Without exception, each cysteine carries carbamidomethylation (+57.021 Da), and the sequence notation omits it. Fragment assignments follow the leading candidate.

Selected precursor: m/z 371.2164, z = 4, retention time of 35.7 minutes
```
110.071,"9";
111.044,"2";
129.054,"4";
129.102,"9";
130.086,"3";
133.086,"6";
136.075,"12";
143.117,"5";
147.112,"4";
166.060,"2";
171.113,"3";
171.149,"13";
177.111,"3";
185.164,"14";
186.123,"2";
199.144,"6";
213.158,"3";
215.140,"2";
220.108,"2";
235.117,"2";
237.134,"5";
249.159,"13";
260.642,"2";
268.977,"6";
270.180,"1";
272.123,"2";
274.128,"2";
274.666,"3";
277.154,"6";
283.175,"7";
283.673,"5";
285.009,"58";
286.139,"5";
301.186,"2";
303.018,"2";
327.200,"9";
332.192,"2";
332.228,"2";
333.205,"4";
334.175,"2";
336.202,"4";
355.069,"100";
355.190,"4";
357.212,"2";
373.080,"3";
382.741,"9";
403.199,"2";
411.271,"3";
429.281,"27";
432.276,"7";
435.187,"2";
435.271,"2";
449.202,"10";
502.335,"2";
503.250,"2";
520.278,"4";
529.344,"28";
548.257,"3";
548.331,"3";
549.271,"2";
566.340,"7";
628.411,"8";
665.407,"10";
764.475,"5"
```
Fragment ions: y1+ at 147.11, y3+ at 332.23, y4+ at 429.28, y5+ at 566.34, y5++ at 283.67, y6+ at 665.41, y6++ at 333.21, y7+ at 764.48, y7++ at 382.74, y8++ at 432.28, b2+ at 277.15, b3+ at 334.18, b4+ at 449.20, y1-H2O+ at 129.10, y1-NH3+ at 130.09, y4-H2O+ at 411.27, a2+ at 249.16, internal VAV at 270.18, internal GDV at 272.12, internal PGK at 283.18, internal LGD at 286.14, internal VVH at 336.20, internal VVVH at 435.27, immonium H at 110.07, immonium Y at 136.08
Assignment: YLGDVAVVVHPGKK
Conf.: 0.99
Modified residues: none | Molecular formula: C69H112N18O18 | Calculated monoisotopic mass: 1480.8402 Da | Share of listed intensity explained: 34% | Protein match: Dihydropyrimidinase-related protein 5 (DPYSL5, Q9BPU6) | Protein positions: 492-505 | Organism: Homo sapiens | Measured neutral mass: 1480.836 Da | Residues whose order the peaks leave open: Y1-L2, V5-A6, G12-K13

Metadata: Sample organism: Homo sapiens. Ion dissociation was performed by HCD.